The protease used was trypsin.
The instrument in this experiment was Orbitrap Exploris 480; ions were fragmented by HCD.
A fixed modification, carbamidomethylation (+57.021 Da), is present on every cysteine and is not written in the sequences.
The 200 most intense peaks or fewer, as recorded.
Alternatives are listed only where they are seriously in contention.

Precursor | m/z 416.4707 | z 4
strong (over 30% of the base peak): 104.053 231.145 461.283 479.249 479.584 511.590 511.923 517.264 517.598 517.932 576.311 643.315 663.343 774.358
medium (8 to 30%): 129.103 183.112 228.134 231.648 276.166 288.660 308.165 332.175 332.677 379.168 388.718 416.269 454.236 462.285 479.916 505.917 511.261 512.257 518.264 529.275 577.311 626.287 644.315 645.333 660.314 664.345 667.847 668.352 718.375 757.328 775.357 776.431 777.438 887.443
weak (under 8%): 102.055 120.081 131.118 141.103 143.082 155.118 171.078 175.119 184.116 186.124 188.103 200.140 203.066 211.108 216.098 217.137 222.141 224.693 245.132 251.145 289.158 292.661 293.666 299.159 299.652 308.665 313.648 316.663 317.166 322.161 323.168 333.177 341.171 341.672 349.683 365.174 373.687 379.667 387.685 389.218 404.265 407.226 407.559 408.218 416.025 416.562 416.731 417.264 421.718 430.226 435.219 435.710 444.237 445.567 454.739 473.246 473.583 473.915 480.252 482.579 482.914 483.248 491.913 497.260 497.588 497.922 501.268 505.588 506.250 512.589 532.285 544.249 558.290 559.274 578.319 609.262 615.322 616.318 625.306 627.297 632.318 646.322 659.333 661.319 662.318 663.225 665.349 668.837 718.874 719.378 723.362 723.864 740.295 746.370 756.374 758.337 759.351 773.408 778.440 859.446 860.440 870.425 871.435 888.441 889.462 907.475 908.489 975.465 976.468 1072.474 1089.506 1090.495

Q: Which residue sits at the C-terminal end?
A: Arginine, symbol R.

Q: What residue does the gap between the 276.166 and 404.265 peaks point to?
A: Between the peaks lies a gap of 128.099, matching lysine (K), for which the residue mass is 128.095.

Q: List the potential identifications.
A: INTDRGVMLSDGKTR - 0.99

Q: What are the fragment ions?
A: 104.053 immonium M | 175.119 y1 | 186.124 int. GK | 188.103 int. NT-CO | 200.140 a2 | 203.066 int. SD | 211.108 b2-NH3 | 216.098 int. NT | 217.137 int. ML-CO | 222.141 y4-H2O++ | 228.134 b2 | 231.145 y4++ | 231.648 y4++ 13C | 245.132 int. ML | 276.166 y2 | 288.660 y5++ | 323.168 y6-H2O++ | 332.175 y6++ | 332.677 y6++ 13C | 333.177 y6++ 13C2 | 388.718 y7++ | 389.218 y7++ 13C | 404.265 y3 | 407.226 y11+++ | 407.559 y11+++ 13C | 435.219 b8-H2O++ | 435.710 b8-NH3++ | 444.237 int. RGVM | 445.567 y12+++ | 454.236 y8++ | 454.739 y8++ 13C | 461.283 y4 | 462.285 y4 13C | 479.249 y13+++ | 479.584 y13+++ 13C | 479.916 y13+++ 13C2 | 480.252 y13+++ 13C3 | 517.264 y14+++ | 517.598 y14+++ 13C | 517.932 y14+++ 13C2 | 518.264 y14+++ 13C3 | 532.285 y10++ | 576.311 y5 | 577.311 y5 13C | 578.319 y5 13C2 | 645.333 y6-H2O | 646.322 y6-NH3 | 659.333 y12-NH3++ | 663.343 y6 | 664.345 y6 13C | 665.349 y6 13C2 | 667.847 y12++ | 668.352 y12++ 13C | 718.375 y13++ | 718.874 y13++ 13C | 719.378 y13++ 13C2 | 776.431 y7 | 777.438 y7 13C | 778.440 y7 13C2 | 859.446 a8 | 870.425 b8-NH3 | 871.435 b8-NH3 13C | 887.443 b8 | 888.441 b8 13C | 889.462 y8-H2O | 907.475 y8

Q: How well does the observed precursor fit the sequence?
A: The expected m/z is 416.4703, making the error +1.1 ppm.

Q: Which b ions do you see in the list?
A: b2 and b8.